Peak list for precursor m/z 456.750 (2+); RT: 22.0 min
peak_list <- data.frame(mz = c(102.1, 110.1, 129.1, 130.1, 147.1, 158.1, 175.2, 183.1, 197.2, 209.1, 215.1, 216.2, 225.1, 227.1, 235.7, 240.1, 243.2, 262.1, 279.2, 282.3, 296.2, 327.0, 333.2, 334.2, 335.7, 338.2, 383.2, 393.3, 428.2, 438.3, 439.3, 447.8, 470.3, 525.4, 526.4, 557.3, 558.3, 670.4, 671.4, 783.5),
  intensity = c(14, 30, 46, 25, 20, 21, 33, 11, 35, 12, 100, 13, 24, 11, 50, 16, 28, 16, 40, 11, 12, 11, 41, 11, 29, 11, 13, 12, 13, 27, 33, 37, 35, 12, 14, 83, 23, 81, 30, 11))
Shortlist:
  EILSHASR (99%)
Calculated mass: 911.4825 Da; Intensity explained: 67%; Bonds covered: 7 of 7; Residues the ladder does not order: none
Identified fragments:
mz,ion
175.2,y1+
262.1,y2+
333.2,y3+
470.3,y4+
235.7,y4++
557.3,y5+
279.2,y5++
670.4,y6+
335.7,y6++
783.5,y7+
243.2,b2+
158.1,y1-NH3+
225.1,b2-H2O+
338.2,b3-H2O+
102.1,a1+
215.1,a2+
447.8,parent-H2O++
110.1,Imm-H
558.3,y5+ isotope
671.4,y6+ isotope

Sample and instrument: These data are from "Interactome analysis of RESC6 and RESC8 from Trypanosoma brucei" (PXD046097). Sample organism: Trypanosoma brucei. Sample details: strain: procyclic form 29-13; material: mitochondrial extract; extract: streptavidin pulldown of biotinylated proteins; genotype: RESC6-TurboID, RESC14 RNAi. Peptides were produced with trypsin as the protease. Which instrument and fragmentation? Orbitrap Fusion Lumos and HCD. MS2 resolution: low (0.5 m/z tolerance).